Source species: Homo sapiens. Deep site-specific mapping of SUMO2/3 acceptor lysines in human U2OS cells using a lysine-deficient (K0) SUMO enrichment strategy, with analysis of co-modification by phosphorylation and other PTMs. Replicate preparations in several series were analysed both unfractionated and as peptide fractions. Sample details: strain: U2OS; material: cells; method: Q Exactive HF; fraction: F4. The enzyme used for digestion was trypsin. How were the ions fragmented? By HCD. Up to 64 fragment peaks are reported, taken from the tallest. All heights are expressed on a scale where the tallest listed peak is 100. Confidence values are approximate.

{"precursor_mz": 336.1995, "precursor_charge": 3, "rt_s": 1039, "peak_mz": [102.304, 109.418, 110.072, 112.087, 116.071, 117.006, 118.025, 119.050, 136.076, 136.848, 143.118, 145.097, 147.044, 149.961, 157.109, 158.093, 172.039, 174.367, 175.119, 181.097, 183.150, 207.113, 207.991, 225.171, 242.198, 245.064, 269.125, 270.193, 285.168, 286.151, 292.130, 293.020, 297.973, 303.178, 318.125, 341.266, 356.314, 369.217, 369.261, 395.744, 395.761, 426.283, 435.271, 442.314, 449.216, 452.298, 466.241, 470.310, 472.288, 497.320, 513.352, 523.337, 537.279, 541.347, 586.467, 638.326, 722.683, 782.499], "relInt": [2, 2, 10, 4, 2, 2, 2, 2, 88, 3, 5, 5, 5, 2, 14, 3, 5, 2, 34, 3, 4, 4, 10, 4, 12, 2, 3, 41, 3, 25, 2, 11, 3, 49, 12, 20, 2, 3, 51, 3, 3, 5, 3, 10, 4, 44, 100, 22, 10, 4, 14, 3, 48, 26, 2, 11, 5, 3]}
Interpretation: RLVTAYQR
Estimated probability: 0.99
Chemical formula: C44H75N15O12; Theoretical neutral mass: 1005.5720 Da; Precursor error: +4.7 ppm; Bonds covered: 6 of 7; Taxon: Homo sapiens; Measured neutral mass: 1005.577 Da; Order not shown by the fragments: R1-L2
Peak labels:
175.119	y1
303.178	y2
466.241	y3
537.279	y4
638.326	y5
270.193	b2
369.261	b3
470.310	b4
541.347	b5
157.109	y1-H2O
158.093	y1-NH3
285.168	y2-H2O
286.151	y2-NH3
449.216	y3-NH3
452.298	b4-H2O
523.337	b5-H2O
242.198	a2
341.266	a3
442.314	a4
513.352	a5
292.130	int YQ
112.087	immonium R-NH3
136.076	immonium Y